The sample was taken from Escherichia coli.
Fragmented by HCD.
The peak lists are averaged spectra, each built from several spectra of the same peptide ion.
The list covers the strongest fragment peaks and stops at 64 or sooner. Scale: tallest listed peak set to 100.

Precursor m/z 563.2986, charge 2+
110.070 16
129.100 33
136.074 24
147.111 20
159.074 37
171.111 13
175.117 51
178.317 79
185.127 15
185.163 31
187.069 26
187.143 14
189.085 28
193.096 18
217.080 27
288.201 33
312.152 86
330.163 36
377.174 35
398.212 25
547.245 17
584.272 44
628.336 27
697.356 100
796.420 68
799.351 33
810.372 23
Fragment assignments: 697.356 [y6], 312.152 [b3-H2O], 796.420 [y7], 584.272 [y5], 159.074 [AD-CO internal], 330.163 [b3], 129.100 [y1-H2O], 189.085 [a2], 217.080 [b2], 187.069 [AD internal], 398.212 [y3], 147.111 [y1], 110.070 [H immonium], 185.127 [IA internal]
Best match: DTLVIADHNK
P(correct): 0.99
Mods: none
Monoisotopic mass: 1124.5826 Da
Cleavages seen: 6 of 9
Residues the ladder does not order: D1-T2, A6-D7, H8-N9